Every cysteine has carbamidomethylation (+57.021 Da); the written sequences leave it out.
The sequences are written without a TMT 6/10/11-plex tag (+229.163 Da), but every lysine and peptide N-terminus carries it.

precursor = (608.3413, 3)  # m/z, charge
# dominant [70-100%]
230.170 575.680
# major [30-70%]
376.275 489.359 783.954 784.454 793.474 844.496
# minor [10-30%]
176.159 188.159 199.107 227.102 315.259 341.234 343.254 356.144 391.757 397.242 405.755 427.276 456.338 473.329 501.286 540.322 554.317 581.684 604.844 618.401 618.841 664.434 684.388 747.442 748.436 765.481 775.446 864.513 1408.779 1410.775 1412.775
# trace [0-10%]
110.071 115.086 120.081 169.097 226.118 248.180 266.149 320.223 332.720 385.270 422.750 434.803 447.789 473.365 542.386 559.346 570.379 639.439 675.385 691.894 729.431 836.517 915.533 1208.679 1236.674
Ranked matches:
1. LLS(ph)REAPEELK (0.99)
Formula: C72[13C]8H138N17[15N]2O26P; Theoretical neutral mass: 1822.0007 Da; Precursor error: +0.7 ppm; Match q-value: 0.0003; Protein: Mediator of RNA polymerase II transcription subunit 13-like (MED13L, Q71F56); Position in protein: 2081-2091; Order not fixed by the main ion series: S3-E5
Ions assigned:
575.680: parent-H3PO4+++
230.170: cleaved tag
376.275: y1
844.496: y5
489.359: y2
618.401: y3
343.254: b1
747.442: y4
356.144: int PEE
341.234: b4-H3PO4++
618.841: b9-H3PO4++
315.259: a1
405.755: b5-H3PO4++
456.338: b2
554.317: b8-H3PO4++
915.533: y6
691.894: y10-H3PO4++
1236.674: b9-H3PO4
729.431: y4-H2O
422.750: y5++
675.385: b10-H3PO4++

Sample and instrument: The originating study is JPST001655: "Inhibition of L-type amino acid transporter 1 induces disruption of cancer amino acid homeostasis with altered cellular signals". Species of origin: Homo sapiens. Digested with trypsin. The instrument was Q Exactive.